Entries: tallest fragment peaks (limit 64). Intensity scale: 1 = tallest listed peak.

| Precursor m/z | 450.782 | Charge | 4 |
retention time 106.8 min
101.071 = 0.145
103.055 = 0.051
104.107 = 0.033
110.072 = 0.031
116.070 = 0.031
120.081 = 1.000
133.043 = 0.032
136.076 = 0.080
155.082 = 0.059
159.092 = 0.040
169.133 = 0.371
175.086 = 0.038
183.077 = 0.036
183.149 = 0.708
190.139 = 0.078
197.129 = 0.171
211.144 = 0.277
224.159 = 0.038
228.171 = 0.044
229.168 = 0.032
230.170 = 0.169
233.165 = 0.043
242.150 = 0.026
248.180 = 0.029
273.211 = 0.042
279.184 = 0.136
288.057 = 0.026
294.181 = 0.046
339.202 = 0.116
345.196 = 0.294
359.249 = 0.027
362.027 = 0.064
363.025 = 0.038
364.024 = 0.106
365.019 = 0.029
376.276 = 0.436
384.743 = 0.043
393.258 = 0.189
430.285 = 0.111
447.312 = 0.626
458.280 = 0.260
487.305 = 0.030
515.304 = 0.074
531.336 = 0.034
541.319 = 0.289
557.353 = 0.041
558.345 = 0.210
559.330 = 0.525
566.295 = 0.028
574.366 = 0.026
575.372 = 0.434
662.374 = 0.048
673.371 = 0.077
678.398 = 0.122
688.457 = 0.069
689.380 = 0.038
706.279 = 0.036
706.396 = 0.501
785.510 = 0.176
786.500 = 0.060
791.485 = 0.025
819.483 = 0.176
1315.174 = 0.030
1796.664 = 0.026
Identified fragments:
m/z 101.071: imm. Q
m/z 120.081: imm. F
m/z 169.133: int PV-CO
m/z 183.149: int LP-CO
m/z 197.129: int PV
m/z 211.144: int LP
m/z 224.159: y2++
m/z 230.170: intact tag
m/z 242.150: int IQ
m/z 294.181: int PVP
m/z 339.202: int PIQ
m/z 345.196: b1
m/z 359.249: y1-NH3
m/z 376.276: y1
m/z 384.743: y5-NH3++
m/z 393.258: y5++
m/z 430.285: a2
m/z 447.312: y2
m/z 458.280: b2
m/z 531.336: a3
m/z 541.319: b3-H2O
m/z 558.345: y3-NH3
m/z 559.330: b3
m/z 575.372: y3
m/z 678.398: a4
m/z 688.457: y4
m/z 706.396: b4
m/z 785.510: y5
m/z 791.485: a5
m/z 819.483: b5
Likeliest peptide: (tmt)-DLTFLPVPIQAK(tmt) (very high, 99%)
PTMs: a TMT 6/10/11-plex tag on the N-terminus and a TMT 6/10/11-plex tag on K12
Formula: C80[13C]8H144N16[15N]2O21
Calculated monoisotopic mass: 1799.0963 Da
Intensity explained: 83%
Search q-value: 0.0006
Measured neutral mass: 1799.099 Da
Stretches of unproven order: P6-V7

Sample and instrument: The sample material stems from Canis lupus familiaris. CSF proteins (35 µg) reduced, alkylated, acetone-precipitated, trypsin-digested, TMT sixplex labelled with pooled internal standard; nanoLC on 50 cm PepMap C18, 120 min gradient, Q Exactive Plus positive mode DDA Top8 with HCD. Conditions of this sample: material: cerebrospinal fluid. Protease used: trypsin. Data acquired on Q Exactive Plus.